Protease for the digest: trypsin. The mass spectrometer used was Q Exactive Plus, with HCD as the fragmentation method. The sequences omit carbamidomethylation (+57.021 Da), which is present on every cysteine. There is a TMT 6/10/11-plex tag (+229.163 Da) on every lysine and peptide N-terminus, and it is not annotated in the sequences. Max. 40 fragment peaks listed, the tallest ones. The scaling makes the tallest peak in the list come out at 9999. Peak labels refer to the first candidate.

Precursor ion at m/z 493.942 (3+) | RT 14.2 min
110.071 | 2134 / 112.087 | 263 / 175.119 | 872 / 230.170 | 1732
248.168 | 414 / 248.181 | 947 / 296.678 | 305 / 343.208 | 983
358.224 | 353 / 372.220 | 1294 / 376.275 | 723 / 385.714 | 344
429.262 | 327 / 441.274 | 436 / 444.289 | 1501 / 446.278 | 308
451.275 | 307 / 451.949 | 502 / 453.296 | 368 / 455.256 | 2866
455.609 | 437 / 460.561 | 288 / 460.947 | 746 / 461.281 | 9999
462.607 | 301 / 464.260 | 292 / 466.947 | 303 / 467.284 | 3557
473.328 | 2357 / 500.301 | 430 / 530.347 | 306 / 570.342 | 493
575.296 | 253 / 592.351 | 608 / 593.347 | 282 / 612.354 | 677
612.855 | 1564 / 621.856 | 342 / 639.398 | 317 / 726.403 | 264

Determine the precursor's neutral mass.
The expression (m/z − 1.00728) × 3 evaluates to 1478.804 Da.

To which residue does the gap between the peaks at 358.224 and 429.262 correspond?
The peaks are 71.038 apart, matching alanine (A) with residue mass 71.037.

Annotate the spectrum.
imm R-17 = 112.09; tag ion = 230.17; b1 = 358.22; b5^2+ = 372.22; y1 = 376.28; b2 = 429.26; b7-98^2+ = 455.26; precursor-98^3+ = 461.28; y2 = 473.33; b3 = 500.30; y4-98 = 639.40; b5-17 = 726.40

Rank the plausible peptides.
QAASRPS[Phospho]PK
Reliability: 98%

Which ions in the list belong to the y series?
y1 and y2.

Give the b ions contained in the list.
b1, b2, b3 and b5.